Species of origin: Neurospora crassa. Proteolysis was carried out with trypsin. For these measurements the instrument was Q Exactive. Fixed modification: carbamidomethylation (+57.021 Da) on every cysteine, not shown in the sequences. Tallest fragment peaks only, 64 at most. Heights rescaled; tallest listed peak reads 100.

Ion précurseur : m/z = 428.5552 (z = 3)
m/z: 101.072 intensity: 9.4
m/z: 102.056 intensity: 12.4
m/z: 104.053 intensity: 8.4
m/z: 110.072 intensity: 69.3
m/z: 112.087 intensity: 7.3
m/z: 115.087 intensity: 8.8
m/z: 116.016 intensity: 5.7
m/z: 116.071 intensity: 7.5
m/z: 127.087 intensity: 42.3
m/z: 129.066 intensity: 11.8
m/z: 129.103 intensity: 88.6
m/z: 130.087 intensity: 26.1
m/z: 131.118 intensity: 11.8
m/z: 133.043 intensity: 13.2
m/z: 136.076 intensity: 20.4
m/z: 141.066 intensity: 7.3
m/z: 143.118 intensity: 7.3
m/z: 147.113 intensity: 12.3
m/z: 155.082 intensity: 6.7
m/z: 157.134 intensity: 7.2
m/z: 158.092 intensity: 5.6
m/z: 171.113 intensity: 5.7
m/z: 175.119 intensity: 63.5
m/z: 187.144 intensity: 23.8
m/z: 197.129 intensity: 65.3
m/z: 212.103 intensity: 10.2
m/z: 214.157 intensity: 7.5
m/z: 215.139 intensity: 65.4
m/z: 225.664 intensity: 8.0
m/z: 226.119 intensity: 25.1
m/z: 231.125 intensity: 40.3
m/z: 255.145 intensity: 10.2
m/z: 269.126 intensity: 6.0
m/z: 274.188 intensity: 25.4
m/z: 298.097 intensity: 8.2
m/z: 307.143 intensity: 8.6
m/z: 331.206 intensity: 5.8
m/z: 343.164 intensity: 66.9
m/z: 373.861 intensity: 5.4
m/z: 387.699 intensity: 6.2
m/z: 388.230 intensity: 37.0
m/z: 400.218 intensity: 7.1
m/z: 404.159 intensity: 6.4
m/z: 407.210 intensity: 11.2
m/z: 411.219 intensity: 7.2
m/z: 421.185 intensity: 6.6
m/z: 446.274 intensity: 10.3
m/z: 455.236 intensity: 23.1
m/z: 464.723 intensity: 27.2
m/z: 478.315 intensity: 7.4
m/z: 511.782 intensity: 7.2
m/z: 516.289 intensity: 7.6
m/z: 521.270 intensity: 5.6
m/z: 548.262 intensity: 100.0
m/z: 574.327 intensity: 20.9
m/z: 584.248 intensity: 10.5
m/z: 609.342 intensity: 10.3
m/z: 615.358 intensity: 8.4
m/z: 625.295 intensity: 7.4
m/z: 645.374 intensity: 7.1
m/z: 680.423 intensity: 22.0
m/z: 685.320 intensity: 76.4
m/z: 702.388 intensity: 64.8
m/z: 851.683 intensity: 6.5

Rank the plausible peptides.
ELIDKHCGGVR (firm, 99%)

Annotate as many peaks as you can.
a1 at 102.056, immonium H at 110.072, immonium R-NH3 at 112.087, immonium C(cam) at 133.043, y1-NH3 at 158.092, y1 at 175.119, a2 at 215.139, y2 at 274.188, internal-HC at 298.097, y3 at 331.206, y6^2 at 343.164, y4 at 388.230, y7^2 at 407.210, y8^2 at 464.723, y9^2 at 521.270, y5 at 548.262, y6 at 685.320